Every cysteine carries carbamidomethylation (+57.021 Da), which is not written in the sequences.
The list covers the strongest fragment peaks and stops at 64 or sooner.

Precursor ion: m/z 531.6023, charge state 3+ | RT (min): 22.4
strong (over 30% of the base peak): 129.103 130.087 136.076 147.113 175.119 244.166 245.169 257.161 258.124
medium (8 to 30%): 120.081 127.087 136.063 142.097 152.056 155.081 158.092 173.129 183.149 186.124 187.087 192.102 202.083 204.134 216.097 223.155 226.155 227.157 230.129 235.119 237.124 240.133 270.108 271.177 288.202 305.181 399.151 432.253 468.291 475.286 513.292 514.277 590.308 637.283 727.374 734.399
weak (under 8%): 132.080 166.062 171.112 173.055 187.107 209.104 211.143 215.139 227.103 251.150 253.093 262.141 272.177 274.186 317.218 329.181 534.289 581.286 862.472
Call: PGDEPLKEHDGITGK [99%]
Mods: none; Elemental formula: C68H109N19O25; Explained intensity: 32%; Bonds covered: 9 of 14; Taxon: Proteus mirabilis
Fragment assignments: {"a2": 127.087, "y1-H2O": 129.103, "y1-NH3": 130.087, "y1": 147.113, "b2": 155.081, "y2-H2O": 186.124, "y2-NH3": 187.107, "y2": 204.134, "b3": 270.108, "y3": 305.181, "int GITG": 329.181, "b4": 399.151, "y5": 475.286, "y6": 590.308, "y7": 727.374}

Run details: Species in the dataset: Candida albicans and Proteus mirabilis HI4320. Recorded for this sample: strain: HI4320; medium: KBM cell culture medium; treatment: none (unconditioned medium); time: 5 h. The proteins had been digested by trypsin. Measurements were performed with Q Exactive HF as the instrument.